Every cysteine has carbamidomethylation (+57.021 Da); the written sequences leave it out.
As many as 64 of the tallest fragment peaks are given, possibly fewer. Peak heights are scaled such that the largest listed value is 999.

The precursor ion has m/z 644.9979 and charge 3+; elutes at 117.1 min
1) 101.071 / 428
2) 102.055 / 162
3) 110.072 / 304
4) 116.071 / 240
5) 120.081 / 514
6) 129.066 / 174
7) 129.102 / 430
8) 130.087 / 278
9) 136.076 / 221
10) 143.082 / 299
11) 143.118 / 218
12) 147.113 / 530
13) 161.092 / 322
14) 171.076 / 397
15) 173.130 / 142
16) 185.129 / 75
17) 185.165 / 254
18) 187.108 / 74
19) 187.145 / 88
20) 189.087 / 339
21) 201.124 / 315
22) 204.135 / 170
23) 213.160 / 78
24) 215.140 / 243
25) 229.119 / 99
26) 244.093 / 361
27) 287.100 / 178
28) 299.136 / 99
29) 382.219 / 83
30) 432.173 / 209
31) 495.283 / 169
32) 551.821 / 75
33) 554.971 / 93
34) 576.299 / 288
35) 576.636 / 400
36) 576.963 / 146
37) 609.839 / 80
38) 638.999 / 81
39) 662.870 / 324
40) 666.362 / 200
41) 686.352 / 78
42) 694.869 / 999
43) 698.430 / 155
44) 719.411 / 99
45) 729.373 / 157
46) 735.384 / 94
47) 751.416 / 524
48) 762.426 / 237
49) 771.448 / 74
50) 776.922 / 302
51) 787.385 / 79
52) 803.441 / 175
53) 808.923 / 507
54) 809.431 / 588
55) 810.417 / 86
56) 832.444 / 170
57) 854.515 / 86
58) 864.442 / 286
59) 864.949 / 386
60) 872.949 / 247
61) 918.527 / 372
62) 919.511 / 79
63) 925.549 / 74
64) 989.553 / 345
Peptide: STQDLGNDLAGVM(ox)ALQRK, probability 0.99
Modifications: oxidation on M13
Molecular formula: C79H137N25O29S
Protein match: Spectrin beta chain, non-erythrocytic 1 (SPTBN1, Q01082)
Order not fixed by the main ion series: S1-T2, N7-D8, G11-V12, M13-R17
Peak identities:
101.071 → Imm-Q
129.066 → internal AG
129.102 → y1-H2O
130.087 → y1-NH3
147.113 → y1
161.092 → a2
171.076 → b2-H2O
185.129 → internal LA
189.087 → b2
201.124 → internal DL-CO
229.119 → internal DL
244.093 → internal QD
287.100 → internal GND
299.136 → b3-H2O
432.173 → b4
495.283 → y9^2
551.821 → y10^2
638.999 → prec-H2O^3
662.870 → y13-CH4SO^2
666.362 → y12^2
686.352 → y13-NH3^2
694.869 → y13^2
698.430 → y6-CH4SO
719.411 → y14-CH4SO^2
751.416 → y14^2
762.426 → y6
776.922 → y15-CH4SO^2
808.923 → y15^2
809.431 → y15^2+i
864.442 → y16-NH3^2
864.949 → y16-NH3^2+i
872.949 → y16^2
918.527 → y8
989.553 → y9

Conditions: Sample organism: Homo sapiens. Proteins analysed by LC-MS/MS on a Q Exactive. These are HCD spectra.